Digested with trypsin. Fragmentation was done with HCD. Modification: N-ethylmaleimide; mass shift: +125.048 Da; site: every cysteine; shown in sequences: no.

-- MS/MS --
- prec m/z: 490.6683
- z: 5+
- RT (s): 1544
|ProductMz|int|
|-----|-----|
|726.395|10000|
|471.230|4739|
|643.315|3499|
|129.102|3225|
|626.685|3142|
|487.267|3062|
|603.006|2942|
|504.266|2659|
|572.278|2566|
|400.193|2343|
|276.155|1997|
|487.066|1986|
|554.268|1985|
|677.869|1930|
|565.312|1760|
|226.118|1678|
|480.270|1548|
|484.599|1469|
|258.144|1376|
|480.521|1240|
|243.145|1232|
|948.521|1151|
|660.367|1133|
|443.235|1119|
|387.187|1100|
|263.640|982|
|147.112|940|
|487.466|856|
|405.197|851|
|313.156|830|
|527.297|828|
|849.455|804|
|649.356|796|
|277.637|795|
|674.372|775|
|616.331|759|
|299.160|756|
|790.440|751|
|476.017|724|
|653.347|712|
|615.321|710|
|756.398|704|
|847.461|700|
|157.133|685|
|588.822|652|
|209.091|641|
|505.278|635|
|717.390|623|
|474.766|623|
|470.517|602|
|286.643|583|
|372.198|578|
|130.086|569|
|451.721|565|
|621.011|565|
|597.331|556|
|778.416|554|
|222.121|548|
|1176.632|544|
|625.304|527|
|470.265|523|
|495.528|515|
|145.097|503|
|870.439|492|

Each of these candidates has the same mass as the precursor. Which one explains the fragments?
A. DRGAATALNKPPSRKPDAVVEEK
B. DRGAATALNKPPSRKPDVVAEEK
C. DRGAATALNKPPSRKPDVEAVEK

A (DRGAATALNKPPSRKPDAVVEEK).

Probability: 0.99
Assignments:
y1-H2O	129.102
y1-NH3	130.086
y1	147.112
int(NK)	243.145
y2-H2O	258.144
y2	276.155
b6-H2O²⁺	277.637
b6²⁺	286.643
b7-H2O²⁺	313.156
a4	372.198
y3-H2O	387.187
b4	400.193
y3	405.197
a5	443.235
b5	471.230
y13³⁺	484.599
p-H2O⁵⁺	487.066
p-NH3⁵⁺	487.267
p-NH3⁵⁺ iso1	487.466
y4	504.266
y14³⁺	527.297
b6-H2O	554.268
y15³⁺	565.312
b6	572.278
y16³⁺	603.006
a7	615.321
b18³⁺	616.331
b7-H2O	625.304
y17³⁺	626.685
b7	643.315
b19³⁺	649.356
y18³⁺	660.367
y6	674.372
y12²⁺	677.869
y13-H2O²⁺	717.390
y13²⁺	726.395
b8	756.398
y14²⁺	790.440
y15²⁺	847.461
b9	870.439